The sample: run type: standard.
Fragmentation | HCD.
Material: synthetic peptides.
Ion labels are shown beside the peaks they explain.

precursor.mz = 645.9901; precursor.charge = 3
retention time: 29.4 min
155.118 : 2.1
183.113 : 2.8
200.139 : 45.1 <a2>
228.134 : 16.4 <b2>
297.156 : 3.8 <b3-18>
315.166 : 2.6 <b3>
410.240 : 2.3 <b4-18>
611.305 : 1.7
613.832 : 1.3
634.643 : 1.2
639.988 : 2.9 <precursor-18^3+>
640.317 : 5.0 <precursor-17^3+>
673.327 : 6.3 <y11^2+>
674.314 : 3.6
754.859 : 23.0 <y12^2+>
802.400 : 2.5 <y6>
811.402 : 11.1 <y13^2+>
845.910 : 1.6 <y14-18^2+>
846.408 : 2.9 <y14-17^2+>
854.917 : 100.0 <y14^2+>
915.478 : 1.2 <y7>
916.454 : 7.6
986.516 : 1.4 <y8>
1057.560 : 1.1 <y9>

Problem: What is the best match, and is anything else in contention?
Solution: NISIYC(+57.02)QAAIKNC(+57.02)QPR
Confidence in the match: confident

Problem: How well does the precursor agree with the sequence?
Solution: Taking 645.9891 as the calculated m/z, the error equals +1.5 ppm.

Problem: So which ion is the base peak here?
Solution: At m/z 854.917 the ion is y14^2+, which denotes the last 14 residues (SIYCQAAIKNCQPR), charge 2+.

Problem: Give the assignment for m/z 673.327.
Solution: That's y11^2+ at m/z 673.327, in other words the last 11 residues (CQAAIKNCQPR), charge 2+.

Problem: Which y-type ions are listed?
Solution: y6, y7, y8, y9, y11, y12, y13 and y14.